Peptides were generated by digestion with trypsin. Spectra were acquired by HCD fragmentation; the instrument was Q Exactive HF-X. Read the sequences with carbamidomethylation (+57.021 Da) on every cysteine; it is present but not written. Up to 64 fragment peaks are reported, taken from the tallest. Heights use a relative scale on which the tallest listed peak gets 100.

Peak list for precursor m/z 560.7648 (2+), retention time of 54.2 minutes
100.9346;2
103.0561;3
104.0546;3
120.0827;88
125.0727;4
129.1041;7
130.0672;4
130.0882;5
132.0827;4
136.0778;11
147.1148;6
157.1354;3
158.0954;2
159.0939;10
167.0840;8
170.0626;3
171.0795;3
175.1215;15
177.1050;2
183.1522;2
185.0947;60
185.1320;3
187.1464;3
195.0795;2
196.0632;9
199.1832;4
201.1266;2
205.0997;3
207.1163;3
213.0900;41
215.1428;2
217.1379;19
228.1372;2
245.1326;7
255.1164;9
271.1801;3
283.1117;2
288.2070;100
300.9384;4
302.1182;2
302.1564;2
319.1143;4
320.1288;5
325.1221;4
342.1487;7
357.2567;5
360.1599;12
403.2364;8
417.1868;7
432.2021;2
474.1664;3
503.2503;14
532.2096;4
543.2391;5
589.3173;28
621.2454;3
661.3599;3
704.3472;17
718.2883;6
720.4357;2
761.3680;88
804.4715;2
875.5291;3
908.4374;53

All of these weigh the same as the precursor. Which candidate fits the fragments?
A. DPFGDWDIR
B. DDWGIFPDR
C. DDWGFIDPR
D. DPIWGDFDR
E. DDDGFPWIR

Chosen: A (DPFGDWDIR).

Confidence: very strong
Peak identities: imm. F 120.0827; y1-NH3 158.0954; imm. W 159.0939; y1 175.1215; internal FG-CO 177.1050; a2 185.0947; b2-H2O 195.0795; internal FG 205.0997; b2 213.0900; internal PF-CO 217.1379; internal PF 245.1326; y2-NH3 271.1801; y2 288.2070; internal DW 302.1182; internal PFG 302.1564; internal FGD 320.1288; b3-H2O 342.1487; b3 360.1599; y3 403.2364; b4 417.1868; internal GDWD 474.1664; y8++ 503.2503; b5 532.2096; y4 589.3173; y5 704.3472; b6 718.2883; y6 761.3680; y7 908.4374